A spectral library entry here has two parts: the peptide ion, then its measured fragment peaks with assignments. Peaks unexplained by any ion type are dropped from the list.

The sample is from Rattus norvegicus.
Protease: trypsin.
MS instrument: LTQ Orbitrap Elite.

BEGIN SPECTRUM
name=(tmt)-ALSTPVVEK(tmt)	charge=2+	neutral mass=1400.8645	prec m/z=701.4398
mz           Height       Annotation
197.129      4.4          PV internal
230.170      100.0        intact tag
273.212      14.6         a1
301.207      36.5         b1
376.276      36.9         y1
386.297      9.3          a2
414.291      23.8         b2
473.330      19.6         a3
501.323      28.8         b3
505.317      21.0         y2
574.378      9.3          a4
584.361      7.9          b4-H2O
602.372      23.2         b4
604.389      14.4         y3
692.439      6.8          p-H2O^2
770.499      5.4          a6
798.492      6.9          b6
800.508      44.0         y5
897.554      9.2          b7
901.559      10.6         y6
988.586      16.2         y7
1101.673     12.4         y8
END SPECTRUM
Confidence in the match: 0.99

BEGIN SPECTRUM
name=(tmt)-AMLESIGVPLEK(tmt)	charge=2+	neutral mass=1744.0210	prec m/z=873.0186
mz           Height       Annotation
230.170      72.0         intact tag
273.213      15.2         a1
301.207      32.3         b1
376.275      30.7         y1
404.255      11.2         a2
432.248      33.2         b2
505.322      14.3         y2
545.331      16.6         b3
674.375      26.4         b4
715.455      100.0        y4
761.406      29.6         b5
931.511      45.2         b7
1030.580     28.9         b8
END SPECTRUM
Confidence in the match: 0.99

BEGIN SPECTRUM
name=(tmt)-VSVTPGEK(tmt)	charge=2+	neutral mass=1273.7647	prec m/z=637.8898
mz           Height       Annotation
230.170      100.0        intact tag
301.244      24.2         a1
329.239      27.2         b1
376.276      27.2         y1
398.259      3.3          b2-H2O
416.271      23.3         b2
487.343      6.5          a3
515.339      19.2         b3
545.313      17.1         y3-NH3
562.339      5.0          y3
598.373      3.7          b4-H2O
616.386      25.1         b4
628.885      6.3          p-H2O^2
659.393      50.3         y4
760.440      17.0         y5
859.514      3.6          y6
899.507      3.4          b7
900.511      3.6          b7 isotope
946.541      22.1         y7
END SPECTRUM
Confidence in the match: 0.99

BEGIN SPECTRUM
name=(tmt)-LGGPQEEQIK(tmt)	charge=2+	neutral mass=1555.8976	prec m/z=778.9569
mz           Height       Annotation
226.119      5.9          PQ internal
230.170      100.0        intact tag
315.259      23.0         a1
340.163      3.0          GGPQ internal
343.254      28.4         b1
376.275      45.9         y1
400.276      15.2         b2
429.303      5.0          a3
457.297      22.0         b3
489.360      16.9         y2
550.809      2.9          y7^2
617.419      13.4         y3
654.417      7.3          a5
682.409      10.8         b5
746.465      14.6         y4
769.953      5.4          p-H2O^2
770.445      14.1         p-NH3^2
783.457      7.3          a6
811.451      10.3         b6
857.496      3.3          y5-H2O
875.506      9.4          y5
912.500      4.6          a7
940.494      16.9         b7
1040.557     5.1          a8
1068.550     21.3         b8
1100.613     10.3         y7
1153.644     6.5          a9
1157.640     8.0          y8
1181.636     12.0         b9
1197.623     2.6          y9-NH3
1214.655     27.6         y9
END SPECTRUM
Confidence in the match: 0.99